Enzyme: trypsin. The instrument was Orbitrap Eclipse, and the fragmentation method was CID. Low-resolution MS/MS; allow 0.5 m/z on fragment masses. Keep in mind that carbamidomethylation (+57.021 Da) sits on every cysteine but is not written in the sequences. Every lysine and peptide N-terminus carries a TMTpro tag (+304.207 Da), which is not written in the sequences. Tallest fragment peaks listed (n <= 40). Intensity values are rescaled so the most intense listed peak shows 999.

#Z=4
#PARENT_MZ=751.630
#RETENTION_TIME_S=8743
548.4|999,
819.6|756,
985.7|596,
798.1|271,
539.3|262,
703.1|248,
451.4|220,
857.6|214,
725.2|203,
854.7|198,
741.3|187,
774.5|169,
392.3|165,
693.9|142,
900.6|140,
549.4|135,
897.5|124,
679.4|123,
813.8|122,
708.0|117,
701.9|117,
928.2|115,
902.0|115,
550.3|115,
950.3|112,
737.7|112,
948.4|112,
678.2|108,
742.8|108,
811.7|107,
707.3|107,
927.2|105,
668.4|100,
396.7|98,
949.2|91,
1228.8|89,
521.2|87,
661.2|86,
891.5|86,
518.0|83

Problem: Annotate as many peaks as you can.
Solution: 451.4 y1 +K; 897.5 y5; 518.0 y6 2+ +H; 392.3 b1 +S; 396.7 b4 2+ +RED; 741.3 b10 2+; 798.1 b11 2+ +I; 854.7 b12 2+ +I; 928.2 b13 2+ +F; 985.7 b14 2+ +D; 774.5 b4-H2O; 548.4 y2 or b2; 819.6 y18 3+ or b18 3+; 1228.8 y18 2+ or b18 2+

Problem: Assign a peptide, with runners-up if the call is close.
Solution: SREDMTEAEQIIFDHFSDPK, 99%

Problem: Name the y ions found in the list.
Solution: y1, y5 and y6.